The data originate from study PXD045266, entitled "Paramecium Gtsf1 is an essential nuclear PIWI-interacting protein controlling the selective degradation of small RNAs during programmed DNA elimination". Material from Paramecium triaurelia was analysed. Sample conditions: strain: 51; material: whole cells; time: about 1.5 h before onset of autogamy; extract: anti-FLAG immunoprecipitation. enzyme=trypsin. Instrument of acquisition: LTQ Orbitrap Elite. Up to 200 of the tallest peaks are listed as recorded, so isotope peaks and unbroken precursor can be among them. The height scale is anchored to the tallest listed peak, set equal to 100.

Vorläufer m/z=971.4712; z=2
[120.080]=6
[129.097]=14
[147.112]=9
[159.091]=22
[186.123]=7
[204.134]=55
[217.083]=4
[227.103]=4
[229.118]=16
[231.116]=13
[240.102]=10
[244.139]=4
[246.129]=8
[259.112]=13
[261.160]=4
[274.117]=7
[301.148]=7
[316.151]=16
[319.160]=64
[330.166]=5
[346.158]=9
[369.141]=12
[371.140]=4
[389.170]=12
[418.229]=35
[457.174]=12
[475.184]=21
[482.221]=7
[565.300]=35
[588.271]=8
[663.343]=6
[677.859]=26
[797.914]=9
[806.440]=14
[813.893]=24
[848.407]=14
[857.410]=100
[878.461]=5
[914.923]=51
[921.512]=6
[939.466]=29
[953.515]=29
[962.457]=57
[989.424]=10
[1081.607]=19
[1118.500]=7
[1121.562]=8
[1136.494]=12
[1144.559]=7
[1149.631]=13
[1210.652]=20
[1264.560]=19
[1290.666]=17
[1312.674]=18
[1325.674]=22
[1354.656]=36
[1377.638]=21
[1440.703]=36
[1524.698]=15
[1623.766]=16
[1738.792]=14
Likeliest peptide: IDSWDDEKFQLFVDGK (0.90)
Modifications: none | Molecular formula: C89H128N20O29 | Precursor mass error: +6.3 ppm | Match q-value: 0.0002 | Order not fixed by the main ion series: none
Assignments:
* 857.410 = y14^2
* 319.160 = y3
* 962.457 = p-18^2
* 204.134 = y2
* 914.923 = y15^2
* 1440.703 = y12
* 565.300 = y5
* 418.229 = y4
* 953.515 = y8
* 813.893 = y13^2
* 159.091 = immonium W
* 1325.674 = y11
* 1377.638 = b11
* 1210.652 = y10
* 1081.607 = y9
* 1264.560 = b10
* 229.118 = b2
* 316.151 = b3
* 1623.766 = b13
* 1524.698 = b12
* 806.440 = y7
* 848.407 = y14-18^2
* 1738.792 = b14
* 1136.494 = b9
* 989.424 = b8
* 147.112 = y1
* 274.117 = SW internal
* 301.148 = y3-18
* 186.123 = y2-18
* 120.080 = immonium F
* 663.343 = y11^2
* 261.160 = LF internal